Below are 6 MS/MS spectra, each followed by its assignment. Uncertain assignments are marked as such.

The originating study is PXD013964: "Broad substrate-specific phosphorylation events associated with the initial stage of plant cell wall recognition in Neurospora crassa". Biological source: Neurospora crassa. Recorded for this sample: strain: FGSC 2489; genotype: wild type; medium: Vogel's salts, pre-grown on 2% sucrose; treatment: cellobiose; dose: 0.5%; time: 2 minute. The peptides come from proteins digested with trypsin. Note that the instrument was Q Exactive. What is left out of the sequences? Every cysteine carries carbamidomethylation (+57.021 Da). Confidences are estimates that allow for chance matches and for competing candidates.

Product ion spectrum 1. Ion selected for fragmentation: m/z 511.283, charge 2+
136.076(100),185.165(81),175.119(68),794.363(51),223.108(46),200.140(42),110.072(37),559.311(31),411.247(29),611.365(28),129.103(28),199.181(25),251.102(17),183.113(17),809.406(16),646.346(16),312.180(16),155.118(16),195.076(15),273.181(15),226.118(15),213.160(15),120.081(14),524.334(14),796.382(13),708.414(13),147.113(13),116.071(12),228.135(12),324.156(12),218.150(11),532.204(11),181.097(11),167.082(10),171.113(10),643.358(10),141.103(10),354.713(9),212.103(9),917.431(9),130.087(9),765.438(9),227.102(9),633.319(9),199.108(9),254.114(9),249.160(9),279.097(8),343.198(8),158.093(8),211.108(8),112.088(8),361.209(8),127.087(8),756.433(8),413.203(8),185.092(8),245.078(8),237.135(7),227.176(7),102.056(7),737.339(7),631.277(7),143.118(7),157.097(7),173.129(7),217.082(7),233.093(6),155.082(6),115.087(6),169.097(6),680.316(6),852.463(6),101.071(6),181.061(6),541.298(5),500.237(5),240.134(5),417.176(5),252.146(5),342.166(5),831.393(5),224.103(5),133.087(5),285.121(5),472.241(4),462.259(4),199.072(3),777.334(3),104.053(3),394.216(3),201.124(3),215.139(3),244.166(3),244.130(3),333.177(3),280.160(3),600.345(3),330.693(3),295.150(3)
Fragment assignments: y1 +K = 147.113, y2 +A = 218.150, y3 +E(me) = 361.209, y4 +T = 462.259, y5 +P = 559.311, y5^2 = 280.160, y6 +S = 646.346, y7 +Y = 809.406, b2 +VI = 213.160, y1-H2O = 129.103, y1-NH3 = 130.087, y2-H2O = 200.140, y2-NH3 = 201.124, y3-H2O = 343.198, y5-H2O = 541.298, a2 = 185.165, internal PTE(me)-H2O = 324.156, internal PTE(me) = 342.166, internal PTE(me)A = 413.203, imm. Y = 136.076
Leading candidate: VIYSPTE(me)AK
Estimated confidence: 75%
Competing matches: other (25%)

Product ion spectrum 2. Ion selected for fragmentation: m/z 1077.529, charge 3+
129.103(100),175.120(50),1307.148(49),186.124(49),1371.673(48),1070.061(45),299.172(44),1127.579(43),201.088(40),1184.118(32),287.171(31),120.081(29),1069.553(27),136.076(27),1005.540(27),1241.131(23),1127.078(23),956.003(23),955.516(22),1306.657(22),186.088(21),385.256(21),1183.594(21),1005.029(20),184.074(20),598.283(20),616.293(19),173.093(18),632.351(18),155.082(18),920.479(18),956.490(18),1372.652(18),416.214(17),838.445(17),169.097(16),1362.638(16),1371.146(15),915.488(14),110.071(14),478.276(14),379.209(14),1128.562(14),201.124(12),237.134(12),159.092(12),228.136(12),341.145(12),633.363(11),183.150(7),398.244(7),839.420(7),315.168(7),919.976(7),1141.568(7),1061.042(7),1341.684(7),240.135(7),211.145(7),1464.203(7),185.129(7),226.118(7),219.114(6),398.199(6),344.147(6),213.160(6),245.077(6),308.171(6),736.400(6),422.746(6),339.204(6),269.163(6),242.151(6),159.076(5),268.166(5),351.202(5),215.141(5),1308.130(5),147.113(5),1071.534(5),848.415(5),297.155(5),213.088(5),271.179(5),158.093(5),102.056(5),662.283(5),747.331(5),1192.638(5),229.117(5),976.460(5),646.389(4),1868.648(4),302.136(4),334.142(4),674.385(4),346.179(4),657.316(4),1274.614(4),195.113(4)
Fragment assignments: y1 +R = 175.120, y3 +PI = 385.256, y4^2 +R = 271.179, y7^2 +AMT = 422.746, y13^2 = 736.400, y15^2 +GF = 838.445, y16^2 +Y = 919.976, y17^2 +A = 955.516, y18^2 +V = 1005.029, y19^2 +E = 1069.553, y20^2 +D = 1127.078, y21^2 +L = 1183.594, y22^2 +D = 1241.131, y23^2 +M = 1306.657, y24^2 +E = 1371.146, b2 +AE = 201.088, b3 +T = 302.136, b6 +GKE = 616.293, b7 +M = 747.331, y1-NH3 = 158.093, y8-NH3 = 956.490, y10-NH3 = 1141.568, y12-NH3 = 1341.684, y19-NH3^2 = 1061.042, y24-NH3^2 = 1362.638, b4-H2O = 341.145, b6-H2O = 598.283, a2 = 173.093, internal TGK-H2O = 269.163, internal TGK = 287.171, internal GKE-H2O = 297.155, internal GKE = 315.168, internal DLD = 344.147, internal ETGK = 416.214, imm. E = 102.056, imm. F = 120.081, imm. Y = 136.076, y16^2+i = 920.479, y19^2+i = 1070.061, y20^2+i = 1127.579, y23^2+i = 1307.148
Leading candidate: AETGKEMDLDEVAYGFLTVANEAMTRPIR at M+3
Estimated confidence: 99%
Calculated mass: 3226.5638 Da
Backbone bonds with an ion: 17 of 28
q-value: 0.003
Protein: 5-oxoprolinase (NCU04569, V5INS7)
Residues: 467-495

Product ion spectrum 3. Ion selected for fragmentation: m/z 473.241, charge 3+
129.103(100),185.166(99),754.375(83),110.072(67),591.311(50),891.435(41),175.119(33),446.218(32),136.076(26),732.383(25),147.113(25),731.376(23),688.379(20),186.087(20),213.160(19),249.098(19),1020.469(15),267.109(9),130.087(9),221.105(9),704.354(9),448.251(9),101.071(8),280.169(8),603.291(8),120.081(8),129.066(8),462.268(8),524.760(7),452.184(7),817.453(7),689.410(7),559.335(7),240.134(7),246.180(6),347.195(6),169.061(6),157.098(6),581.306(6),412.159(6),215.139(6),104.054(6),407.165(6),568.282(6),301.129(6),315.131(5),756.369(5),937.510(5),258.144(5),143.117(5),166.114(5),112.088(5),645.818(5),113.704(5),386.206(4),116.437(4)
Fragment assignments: y1 +R = 175.119, y4 +TAT = 448.251, y5 +E(me) = 591.311, y6 +Y = 754.375, y7 +H = 891.435, y7^2 = 446.218, y8 +E = 1020.469, b2 +IV = 213.160, a2 = 185.166, internal VG-CO = 129.103, internal VG = 157.098, internal GQ = 186.087, internal EH-H2O = 249.098, internal EH = 267.109, internal HY = 301.129, internal GQE = 315.131, imm. Q = 101.071, imm. H = 110.072, imm. R-NH3 = 112.088, imm. Y = 136.076
Leading candidate: IVGQEHYE(me)TATR
Estimated confidence: 85%
Competing matches: other (15%)
Calculated mass: 1416.6997 Da
Backbone bonds with an ion: 7 of 11
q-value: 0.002
Protein: ATP synthase subunit beta, mitochondrial (atp-2, P23704)
Residues: 400-411

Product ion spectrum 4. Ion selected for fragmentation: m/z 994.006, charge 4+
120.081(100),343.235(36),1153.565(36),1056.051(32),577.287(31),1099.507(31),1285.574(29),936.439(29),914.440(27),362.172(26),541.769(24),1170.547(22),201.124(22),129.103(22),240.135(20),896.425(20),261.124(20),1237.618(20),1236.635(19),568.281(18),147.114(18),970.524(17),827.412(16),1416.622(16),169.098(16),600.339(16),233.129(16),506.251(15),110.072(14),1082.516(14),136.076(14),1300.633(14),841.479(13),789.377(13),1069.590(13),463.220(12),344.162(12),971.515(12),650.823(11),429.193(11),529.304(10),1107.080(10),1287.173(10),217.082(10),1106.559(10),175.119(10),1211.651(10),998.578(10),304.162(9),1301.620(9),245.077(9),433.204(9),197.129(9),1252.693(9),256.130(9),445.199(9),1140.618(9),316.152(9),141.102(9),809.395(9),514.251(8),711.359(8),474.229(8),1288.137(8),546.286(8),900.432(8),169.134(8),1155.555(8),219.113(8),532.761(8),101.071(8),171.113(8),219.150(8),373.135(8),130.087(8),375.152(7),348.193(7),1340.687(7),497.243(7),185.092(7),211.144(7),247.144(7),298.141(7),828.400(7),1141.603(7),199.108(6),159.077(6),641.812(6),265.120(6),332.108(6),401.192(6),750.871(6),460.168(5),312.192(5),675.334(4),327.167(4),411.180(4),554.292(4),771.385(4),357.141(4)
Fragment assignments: y1 +K = 147.114, y3 +PV = 343.235, y5 +GE = 529.304, y6 +A = 600.339, y8 +IQ = 841.479, y9 +E = 970.524, y10 +V = 1069.590, y11 +A = 1140.618, y12 +A = 1211.651, y20^2 = 1056.051, y21^2 +T = 1106.559, y23^2 +PY = 1236.635, y24^2 +T = 1287.173, b4 = 429.193, b8 = 827.412, b9 +S = 914.440, b10^2 +P = 506.251, b11 +A = 1082.516, b11^2 = 541.769, b12 +A = 1153.565, b12^2 = 577.287, b13 +F = 1300.633, b13^2 = 650.823, b15^2 +VT = 750.871, y1-H2O = 129.103, y1-NH3 = 130.087, y7-NH3 = 711.359, b4-H2O = 411.180, b8-H2O = 809.395, b9-H2O = 896.425, b10-H2O^2 = 497.243, b11-H2O^2 = 532.761, b12-H2O^2 = 568.281, b13-H2O^2 = 641.812, a4 = 401.192, internal PA-CO = 141.102, internal PA = 169.098, internal PV-CO = 169.134, internal AV = 171.113, internal SP = 185.092, internal PV = 197.129, internal PT = 199.108, internal TV = 201.124, internal PL = 211.144, internal DE-CO = 217.082, internal AF = 219.113, internal FV-CO = 219.150, internal PY-CO = 233.129, internal PAA = 240.135, internal DE = 245.077, internal FV = 247.144, internal SPA = 256.130, internal PY = 261.124, internal YT = 265.120, internal TPL = 312.192, internal SPAA = 327.167, internal SDE = 332.108, internal TPY-H2O = 344.162, internal FVT = 348.193, internal TPY = 362.172, internal TPYT = 463.220, internal PLTSD = 514.251, imm. Q = 101.071, imm. H = 110.072, imm. F = 120.081, imm. Y = 136.076
Leading candidate: GFSHPTTVSPAAFVTPYTPLTSDEKEAAVEIQAGEPVK at M+1
Estimated confidence: 99%
Calculated mass: 3970.9840 Da
Backbone bonds with an ion: 20 of 37
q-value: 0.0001
Protein: Curved DNA-binding protein (NCU00422, U9W548)
Residues: 74-111

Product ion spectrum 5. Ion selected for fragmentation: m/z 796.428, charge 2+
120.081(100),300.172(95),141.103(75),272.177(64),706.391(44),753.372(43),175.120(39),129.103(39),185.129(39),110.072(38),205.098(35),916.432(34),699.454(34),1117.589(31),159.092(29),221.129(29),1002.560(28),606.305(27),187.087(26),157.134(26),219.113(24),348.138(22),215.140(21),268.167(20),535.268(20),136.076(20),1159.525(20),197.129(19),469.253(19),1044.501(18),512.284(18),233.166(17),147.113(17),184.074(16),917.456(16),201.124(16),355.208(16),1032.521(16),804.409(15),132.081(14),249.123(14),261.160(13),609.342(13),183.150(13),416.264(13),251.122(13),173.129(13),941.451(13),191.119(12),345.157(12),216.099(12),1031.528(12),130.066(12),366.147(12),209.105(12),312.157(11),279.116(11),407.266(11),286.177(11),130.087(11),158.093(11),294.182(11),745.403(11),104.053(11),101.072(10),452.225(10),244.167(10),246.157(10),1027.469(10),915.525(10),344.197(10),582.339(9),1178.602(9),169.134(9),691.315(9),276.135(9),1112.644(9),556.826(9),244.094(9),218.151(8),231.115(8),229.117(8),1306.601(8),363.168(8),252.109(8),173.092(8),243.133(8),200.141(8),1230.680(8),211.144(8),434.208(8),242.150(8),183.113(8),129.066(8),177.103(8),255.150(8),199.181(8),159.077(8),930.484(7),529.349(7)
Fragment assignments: y1 +K = 147.113, y2 +A = 218.151, y3 +H = 355.208, y4 +N = 469.253, y5 +I = 582.339, y6 +Y = 745.403, y8 +NA = 930.484, y9 +T = 1031.528, y10 +F = 1178.602, b2 +LW = 300.172, y1-H2O = 129.103, y1-NH3 = 130.087, y2-H2O = 200.141, y2-NH3 = 201.124, y4-NH3 = 452.225, a2 = 272.177, internal FTN-H2O = 345.157, internal FTN = 363.168, internal FTNA = 434.208, imm. H = 110.072, imm. F = 120.081, imm. Y = 136.076, imm. W = 159.092
Leading candidate: LWLFTNAYINHAK at M+1
Estimated confidence: 99%
Calculated mass: 1589.8354 Da
Backbone bonds with an ion: 10 of 12
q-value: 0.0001
Protein: Pyrimidine 5'-nucleotidase (NCU05264, Q7S8C1)
Residues: 123-135

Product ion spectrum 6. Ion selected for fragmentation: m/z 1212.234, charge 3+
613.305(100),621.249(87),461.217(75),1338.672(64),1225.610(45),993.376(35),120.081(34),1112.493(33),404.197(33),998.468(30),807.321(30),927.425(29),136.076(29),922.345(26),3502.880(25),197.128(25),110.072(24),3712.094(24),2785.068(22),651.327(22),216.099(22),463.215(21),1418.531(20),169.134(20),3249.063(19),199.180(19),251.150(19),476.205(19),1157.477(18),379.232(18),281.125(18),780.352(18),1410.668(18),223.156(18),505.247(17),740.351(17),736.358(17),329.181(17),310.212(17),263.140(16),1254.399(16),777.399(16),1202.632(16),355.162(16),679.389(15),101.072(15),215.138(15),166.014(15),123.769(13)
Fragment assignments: y3 +PCK = 404.197, y4 +G = 461.217, y5 +C = 621.249, y6 +W = 807.321, y7 +D = 922.345, y8 +A = 993.376, y11 +DFY = 1418.531, b2 +HI = 251.150, b6 = 651.327, b7 +E = 780.352, b8 +F = 927.425, b9 +A = 998.468, b10 +N = 1112.493, b11 +L = 1225.610, b11^2 = 613.305, b12 +L = 1338.672, b14^2 +NT = 777.399, b5-H2O = 505.247, a2 = 223.156, internal NT = 216.099, internal YV = 263.140, internal LNT = 329.181, imm. Q = 101.072, imm. H = 110.072, imm. F = 120.081, imm. Y = 136.076
Leading candidate: HINSAQEFANLLNTTQYVVADFYADWCGPCK at M+2
Estimated confidence: 95%
Calculated mass: 3631.6500 Da
Backbone bonds with an ion: 16 of 30
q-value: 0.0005
Protein: Thioredoxin (trx, P42115)
Residues: 7-37